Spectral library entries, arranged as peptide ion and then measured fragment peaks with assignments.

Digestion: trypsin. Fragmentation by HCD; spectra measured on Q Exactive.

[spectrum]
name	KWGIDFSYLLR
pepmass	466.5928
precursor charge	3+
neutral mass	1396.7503
|Ion m/z|Relative intensity|assignment|
|:---|:---|:---|
|96.7756|95||
|102.0555|95||
|103.0544|51||
|110.0712|50||
|115.0865|37||
|120.0811|999|immonium F|
|127.0868|103||
|129.1024|117||
|130.0651|41||
|131.0814|50||
|136.0757|570|immonium Y|
|143.1177|82|internal GI-CO|
|155.0815|177||
|156.0762|51||
|157.1340|71||
|158.0917|47|b2++|
|159.0761|36||
|159.0913|79|immonium W|
|171.0760|20||
|171.1124|38|internal GI|
|172.1076|33||
|175.1190|365|y1|
|181.0955|29||
|183.1130|79||
|187.0707|53||
|187.0864|30||
|189.0866|39||
|201.1227|82||
|201.1459|37|y3++|
|207.1121|36|internal FS-CO|
|211.1070|51||
|217.0979|26|internal FS-H2O|
|221.0921|217||
|223.1078|163|internal SY-CO|
|229.1497|20||
|233.1648|84||
|235.1080|59|internal FS|
|238.1183|70||
|240.1339|70||
|244.1066|38|internal WG|
|246.1542|41||
|249.1584|55|internal YL-CO|
|251.1019|35|internal SY|
|254.1489|43||
|256.1290|85||
|271.1777|93|y2-NH3|
|277.1537|39|internal YL|
|282.6778|45|y4++|
|284.1239|439||
|286.1329|42||
|288.2029|315|y2|
|294.1444|97||
|312.1548|39||
|322.1398|82||
|325.2221|45||
|337.1865|88||
|349.1857|35||
|350.1345|416|internal DFS|
|353.2187|86||
|355.1949|58||
|365.1803|44||
|367.1583|31||
|367.2338|66||
|369.1757|86||
|372.2006|51|b3|
|383.1918|76||
|384.2596|35|y3-NH3|
|401.2872|674|y3|
|421.2075|101||
|431.1565|53||
|438.3093|33||
|448.1763|30||
|449.1962|39||
|457.2889|21|a4|
|471.7110|51||
|472.2186|76|internal WGID|
|485.2820|53|b4|
|511.2995|92||
|528.2526|46||
|553.2574|33||
|564.3508|617|y4|
|592.7752|56||
|600.3135|408|b5|
|624.2957|42||
|633.3717|27|y5-H2O|
|640.3393|123||
|642.3179|48||
|644.3668|55||
|651.3821|419|y5|
|658.3486|69||
|659.3529|100||
|719.3712|35||
|747.3806|138|b6|
|772.4294|39||
|780.4448|25|y6-H2O|
|798.4421|20|y6|
|816.4014|73|b7-H2O|
|817.3923|39|b7-NH3|
|834.4134|85|b7|
|852.3536|37||
Confidence: 0.99